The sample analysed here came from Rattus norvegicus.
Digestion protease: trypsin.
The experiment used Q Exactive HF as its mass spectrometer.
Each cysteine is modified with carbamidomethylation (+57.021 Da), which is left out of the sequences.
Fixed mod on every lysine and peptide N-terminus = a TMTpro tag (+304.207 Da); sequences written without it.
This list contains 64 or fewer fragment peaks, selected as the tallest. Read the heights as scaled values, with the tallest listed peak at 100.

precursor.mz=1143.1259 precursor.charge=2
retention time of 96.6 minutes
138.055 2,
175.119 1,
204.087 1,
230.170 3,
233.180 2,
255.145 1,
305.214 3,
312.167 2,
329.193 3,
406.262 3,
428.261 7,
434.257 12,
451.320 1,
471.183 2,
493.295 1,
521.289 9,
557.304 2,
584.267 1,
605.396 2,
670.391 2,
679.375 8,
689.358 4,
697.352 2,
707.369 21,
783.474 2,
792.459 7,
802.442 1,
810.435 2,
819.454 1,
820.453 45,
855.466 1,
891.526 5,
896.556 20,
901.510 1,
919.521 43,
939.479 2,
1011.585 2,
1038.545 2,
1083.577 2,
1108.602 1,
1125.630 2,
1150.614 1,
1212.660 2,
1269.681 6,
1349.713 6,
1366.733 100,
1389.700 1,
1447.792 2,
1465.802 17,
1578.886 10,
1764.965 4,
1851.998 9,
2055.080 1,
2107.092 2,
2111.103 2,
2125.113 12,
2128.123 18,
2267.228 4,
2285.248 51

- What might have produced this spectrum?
  ESWLVPGSNDLLLEVGPR (99%)

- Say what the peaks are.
  175.119 is y1; 329.193 is y3; 428.261 is y4; 557.304 is y5; 670.391 is y6; 783.474 is y7; 896.556 is y8; 1011.585 is y9; 1125.630 is y10; 1212.660 is y11; 1269.681 is y12; 1366.733 is y13; 1465.802 is y14; 1578.886 is y15; 1764.965 is y16; 1851.998 is y17; 434.257 is b1; 521.289 is b2; 707.369 is b3; 820.453 is b4; 919.521 is b5; 1389.700 is b10; 255.145 is y2-NH3; 312.167 is y3-NH3; 1108.602 is y10-NH3; 1349.713 is y13-NH3; 1447.792 is y14-H2O; 689.358 is b3-H2O; 802.442 is b4-H2O; 901.510 is b5-H2O; 406.262 is a1; 493.295 is a2; 679.375 is a3; 792.459 is a4; 891.526 is a5; 2285.248 is precursor; 471.183 is internal PGSND; 584.267 is internal PGSNDL; 305.214 is intact tag

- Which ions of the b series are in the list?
  b1, b2, b3, b4, b5 and b10.

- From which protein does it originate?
  Phosphoribosylformylglycinamidine synthase (Pfas, D4AB17), residues 76 to 93.